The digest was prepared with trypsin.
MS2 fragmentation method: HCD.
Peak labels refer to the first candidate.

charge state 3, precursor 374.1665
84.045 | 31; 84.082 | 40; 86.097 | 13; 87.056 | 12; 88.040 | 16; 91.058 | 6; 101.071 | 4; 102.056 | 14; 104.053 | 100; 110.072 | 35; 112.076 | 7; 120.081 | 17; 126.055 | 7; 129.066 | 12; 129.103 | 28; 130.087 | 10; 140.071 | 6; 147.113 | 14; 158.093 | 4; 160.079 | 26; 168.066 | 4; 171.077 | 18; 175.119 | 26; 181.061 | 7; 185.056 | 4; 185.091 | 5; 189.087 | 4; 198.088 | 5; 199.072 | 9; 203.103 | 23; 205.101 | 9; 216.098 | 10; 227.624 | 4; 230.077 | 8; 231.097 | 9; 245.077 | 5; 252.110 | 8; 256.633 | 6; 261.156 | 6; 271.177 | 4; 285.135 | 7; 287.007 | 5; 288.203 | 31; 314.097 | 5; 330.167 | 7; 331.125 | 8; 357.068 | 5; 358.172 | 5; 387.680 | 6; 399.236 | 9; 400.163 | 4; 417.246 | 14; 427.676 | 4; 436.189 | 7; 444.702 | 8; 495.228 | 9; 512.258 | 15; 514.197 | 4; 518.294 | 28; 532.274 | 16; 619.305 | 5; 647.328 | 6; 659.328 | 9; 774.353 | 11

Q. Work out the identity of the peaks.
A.
| m/z | ion |
|---|---|
| 147.113 | y1 |
| 261.156 | y2 |
| 512.258 | y4 |
| 256.633 | y4^2+ |
| 659.328 | y5 |
| 330.167 | y5^2+ |
| 774.353 | y6 |
| 387.680 | y6^2+ |
| 444.702 | y7^2+ |
| 495.228 | y8^2+ |
| 129.103 | y1-H2O |
| 130.087 | y1-NH3 |
| 358.172 | y3-NH3 |
| 436.189 | y7-NH3^2+ |
| 205.101 | a2 |
| 331.125 | int. TND |
| 400.163 | int. DFH |
| 84.082 | imm. K-NH3 |
| 87.056 | imm. N |
| 88.040 | imm. D |
| 104.053 | imm. M |
| 110.072 | imm. H |
| 120.081 | imm. F |

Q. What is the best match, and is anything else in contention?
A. MTNDFHNNK
Confidence: 99%

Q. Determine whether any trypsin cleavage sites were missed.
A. Count: 0.

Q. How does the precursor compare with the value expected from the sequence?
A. Calculated m/z 374.1662 implies an error of +0.8 ppm.